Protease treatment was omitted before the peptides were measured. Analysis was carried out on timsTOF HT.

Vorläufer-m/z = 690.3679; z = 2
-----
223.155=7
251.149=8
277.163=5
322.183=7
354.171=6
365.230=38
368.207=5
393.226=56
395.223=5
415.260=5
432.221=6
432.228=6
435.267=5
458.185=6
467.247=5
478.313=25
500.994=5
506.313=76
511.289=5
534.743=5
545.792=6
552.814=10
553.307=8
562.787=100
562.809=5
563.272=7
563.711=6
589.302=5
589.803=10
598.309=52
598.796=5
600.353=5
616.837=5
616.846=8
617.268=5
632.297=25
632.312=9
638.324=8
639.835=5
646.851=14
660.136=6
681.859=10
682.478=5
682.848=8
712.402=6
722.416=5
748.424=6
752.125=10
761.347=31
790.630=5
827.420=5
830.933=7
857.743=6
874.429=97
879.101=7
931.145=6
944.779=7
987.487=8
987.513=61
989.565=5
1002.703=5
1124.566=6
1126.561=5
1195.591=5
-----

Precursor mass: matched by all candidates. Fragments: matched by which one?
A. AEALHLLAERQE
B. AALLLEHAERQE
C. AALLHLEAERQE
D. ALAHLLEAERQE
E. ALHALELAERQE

D. The counts of b and y ions that match are 5 for A, 7 for B, 10 for C, 14 for D and 12 for E.

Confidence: confident
Annotated peaks: y9(2+) 562.787, y7 874.429, b5 506.313, y8 987.513, b4 393.226, y10(2+) 598.309, a4 365.230, y6 761.347, a5 478.313, y5 632.297, y10-NH3(2+) 589.803, b10(2+) 552.814, prec-NH3(2+) 681.859, internal-HL 251.149, internal-HL-CO 223.155, y3 432.221, b7 748.424, y9 1124.566, y10 1195.591, b11(2+) 616.837, y10-H2O(2+) 589.302